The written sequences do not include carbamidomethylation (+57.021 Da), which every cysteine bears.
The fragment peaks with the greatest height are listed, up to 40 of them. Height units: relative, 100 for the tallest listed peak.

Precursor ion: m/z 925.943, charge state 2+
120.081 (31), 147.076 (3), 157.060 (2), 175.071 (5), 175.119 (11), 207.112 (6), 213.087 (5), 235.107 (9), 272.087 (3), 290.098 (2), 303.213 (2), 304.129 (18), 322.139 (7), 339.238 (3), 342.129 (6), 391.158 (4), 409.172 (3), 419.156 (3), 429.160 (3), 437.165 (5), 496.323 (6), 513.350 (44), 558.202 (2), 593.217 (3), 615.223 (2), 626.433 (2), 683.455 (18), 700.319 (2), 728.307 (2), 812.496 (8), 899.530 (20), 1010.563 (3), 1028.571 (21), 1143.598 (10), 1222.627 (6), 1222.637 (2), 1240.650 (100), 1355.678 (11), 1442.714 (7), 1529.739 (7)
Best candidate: SSFSSDPDESEGIPLKR - very high
Chemical formula: C78H123N21O31
Theoretical neutral mass: 1849.8694 Da
Backbone bonds with an ion: 14 of 16
Precursor neutral mass: 1849.871 Da
Peak annotations: 1240.65 -> y11+; 513.35 -> y4+; 120.08 -> F immonium; 1028.57 -> y9+; 899.53 -> y8+; 304.13 -> b3-H2O+; 683.46 -> y6+; 175.12 -> y1+; 1355.68 -> y12+; 1143.60 -> y10+; 235.11 -> int SF; 812.50 -> y7+; 1442.71 -> y13+; 1529.74 -> y14+; 322.14 -> b3+; 496.32 -> y4-NH3+; 207.11 -> int SF-CO; 342.13 -> int PDE; 213.09 -> int DP; 437.17 -> int FSSD; 175.07 -> b2+; 391.16 -> b4-H2O+; 409.17 -> b4+; 339.24 -> int PLK; 429.16 -> int PDES; 1010.56 -> y9-H2O+; 272.09 -> int SSD-H2O; 593.22 -> b6-H2O+; 147.08 -> a2+; 615.22 -> int PDESEG; 626.43 -> y5+; 303.21 -> y2+; 290.10 -> int SSD; 157.06 -> b2-H2O+; 558.20 -> int PDESE; 1222.64 -> y11-H2O+

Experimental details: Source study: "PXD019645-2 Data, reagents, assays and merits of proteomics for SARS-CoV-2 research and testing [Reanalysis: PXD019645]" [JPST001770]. Cell line proteomes, deep-scale with peptide fractionation; LC-MS/MS on an Orbitrap Fusion Lumos; reanalysed with MaxQuant. Enzyme used for proteolysis: trypsin. MS used: Orbitrap Fusion Lumos.